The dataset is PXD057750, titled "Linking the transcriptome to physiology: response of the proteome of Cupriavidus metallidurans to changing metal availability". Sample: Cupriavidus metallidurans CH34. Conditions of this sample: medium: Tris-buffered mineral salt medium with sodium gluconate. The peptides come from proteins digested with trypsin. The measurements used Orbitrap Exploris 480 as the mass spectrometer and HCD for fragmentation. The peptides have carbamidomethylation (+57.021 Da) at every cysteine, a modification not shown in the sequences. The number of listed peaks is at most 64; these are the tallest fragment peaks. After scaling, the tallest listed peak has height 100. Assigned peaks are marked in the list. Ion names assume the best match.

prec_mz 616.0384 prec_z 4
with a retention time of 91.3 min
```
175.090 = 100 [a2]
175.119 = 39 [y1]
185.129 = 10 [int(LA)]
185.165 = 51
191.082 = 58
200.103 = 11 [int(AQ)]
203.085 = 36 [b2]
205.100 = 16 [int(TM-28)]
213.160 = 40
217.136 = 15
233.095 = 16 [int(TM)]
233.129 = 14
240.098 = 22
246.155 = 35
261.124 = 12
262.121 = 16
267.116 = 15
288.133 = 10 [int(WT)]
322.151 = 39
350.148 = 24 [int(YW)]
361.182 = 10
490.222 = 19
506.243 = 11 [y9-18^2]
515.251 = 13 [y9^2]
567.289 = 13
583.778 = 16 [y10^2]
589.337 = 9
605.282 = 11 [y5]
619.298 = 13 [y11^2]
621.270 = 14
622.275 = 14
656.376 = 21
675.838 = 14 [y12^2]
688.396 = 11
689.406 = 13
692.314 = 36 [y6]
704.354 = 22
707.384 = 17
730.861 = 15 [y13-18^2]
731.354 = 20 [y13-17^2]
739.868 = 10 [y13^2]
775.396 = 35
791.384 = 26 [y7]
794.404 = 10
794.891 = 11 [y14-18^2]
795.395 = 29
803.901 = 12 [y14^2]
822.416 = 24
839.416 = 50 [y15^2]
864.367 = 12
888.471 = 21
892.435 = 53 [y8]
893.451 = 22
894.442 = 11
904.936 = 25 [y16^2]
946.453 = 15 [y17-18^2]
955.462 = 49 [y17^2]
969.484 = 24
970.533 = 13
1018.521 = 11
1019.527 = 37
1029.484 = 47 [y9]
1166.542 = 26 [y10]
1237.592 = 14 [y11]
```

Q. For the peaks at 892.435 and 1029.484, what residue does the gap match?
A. Gap 137.049: histidine (H), residue mass 137.059.

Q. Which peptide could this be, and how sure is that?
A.
1. AMYWTMAQQLAHHTVSGCNVR | 0.99